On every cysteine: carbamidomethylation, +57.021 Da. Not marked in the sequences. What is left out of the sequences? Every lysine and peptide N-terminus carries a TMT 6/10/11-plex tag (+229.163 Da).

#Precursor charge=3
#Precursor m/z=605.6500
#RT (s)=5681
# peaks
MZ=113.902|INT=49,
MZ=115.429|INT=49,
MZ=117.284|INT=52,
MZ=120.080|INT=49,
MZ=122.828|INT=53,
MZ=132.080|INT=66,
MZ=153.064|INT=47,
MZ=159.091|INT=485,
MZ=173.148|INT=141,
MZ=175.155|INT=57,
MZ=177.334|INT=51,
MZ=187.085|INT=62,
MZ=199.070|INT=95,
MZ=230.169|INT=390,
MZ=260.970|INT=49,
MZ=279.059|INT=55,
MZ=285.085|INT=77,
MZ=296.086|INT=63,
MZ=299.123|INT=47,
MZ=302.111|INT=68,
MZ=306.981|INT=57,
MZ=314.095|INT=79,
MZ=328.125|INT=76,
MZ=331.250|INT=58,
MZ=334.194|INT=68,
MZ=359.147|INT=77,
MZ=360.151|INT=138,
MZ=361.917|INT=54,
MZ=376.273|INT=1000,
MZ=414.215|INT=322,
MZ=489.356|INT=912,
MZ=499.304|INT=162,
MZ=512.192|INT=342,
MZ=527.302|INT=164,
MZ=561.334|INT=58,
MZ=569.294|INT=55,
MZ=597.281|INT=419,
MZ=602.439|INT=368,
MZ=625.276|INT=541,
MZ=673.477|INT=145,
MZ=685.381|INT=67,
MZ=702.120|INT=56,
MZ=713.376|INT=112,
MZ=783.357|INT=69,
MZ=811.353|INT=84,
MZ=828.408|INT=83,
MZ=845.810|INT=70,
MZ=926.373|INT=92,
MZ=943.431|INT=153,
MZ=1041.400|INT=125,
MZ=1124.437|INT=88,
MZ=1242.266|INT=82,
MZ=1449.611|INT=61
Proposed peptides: {"S[Phospho]DIWDDTALIK": "firm"}
Elemental formula: C73[13C]8H130N15[15N]2O27P
Calculated mass: 1813.9269 Da
Error: +0.7 ppm
Explained intensity: 72%
Cleavages seen: 9 of 10
Taxon: Homo sapiens
Marked peaks: {"y1": 376.273, "y2": 489.356, "y3": 602.439, "y4": 673.477, "b2": 512.192, "b3": 625.276, "b4": 811.353, "b5": 926.373, "b6": 1041.400, "b2-H3PO4": 414.215, "b3-H3PO4": 527.302, "b4-H3PO4": 713.376, "b5-H3PO4": 828.408, "b6-H3PO4": 943.431, "b7-H2O": 1124.437, "a3": 597.281, "a4": 783.357, "WD internal": 302.111, "Imm-W": 159.091, "whole tag": 230.169}

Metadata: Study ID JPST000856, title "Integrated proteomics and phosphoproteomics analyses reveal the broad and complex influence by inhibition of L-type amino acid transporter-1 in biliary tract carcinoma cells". The analysed material came from Homo sapiens. Sample conditions: strain: HuCCT1; material: biliary tract cancer cells; extract: IMAC phosphopeptide enrichment. The protease here was trypsin. Mass spectrometer used: Q Exactive.